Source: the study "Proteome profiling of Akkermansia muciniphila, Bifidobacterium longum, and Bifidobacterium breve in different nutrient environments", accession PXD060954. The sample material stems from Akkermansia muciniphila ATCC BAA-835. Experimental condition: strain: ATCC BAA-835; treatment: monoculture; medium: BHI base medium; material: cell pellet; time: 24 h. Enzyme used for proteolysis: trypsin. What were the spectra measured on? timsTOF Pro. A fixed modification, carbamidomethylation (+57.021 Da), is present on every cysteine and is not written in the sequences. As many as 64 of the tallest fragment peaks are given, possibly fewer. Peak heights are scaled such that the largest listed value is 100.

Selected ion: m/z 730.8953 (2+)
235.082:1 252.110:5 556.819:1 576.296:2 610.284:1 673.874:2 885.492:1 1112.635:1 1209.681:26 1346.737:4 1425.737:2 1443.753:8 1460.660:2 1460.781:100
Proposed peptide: NHPPLNLVEATQK (probable)
Chemical formula: C64H105N19O20
Monoisotopic mass: 1459.7783 Da
Bonds covered: 4 of 12
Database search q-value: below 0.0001
Protein match: Trypsin-like protein serine protease typically periplasmic contain C-terminal PDZ domain-like protein (Amuc_0670, B2UPX2)
Protein's organism: Akkermansia muciniphila
Observed mass: 1459.776 Da
Order taken from the database: P4-V8, E9-K13
Ion assignments: prec 1460.781, y(11) 1209.681, b(2) 252.110, y(12) 1346.737, y(5) 576.296, y(12)^2+ 673.874, y(10) 1112.635, b(8) 885.492, b(2)-NH3 235.082, y(10)^2+ 556.819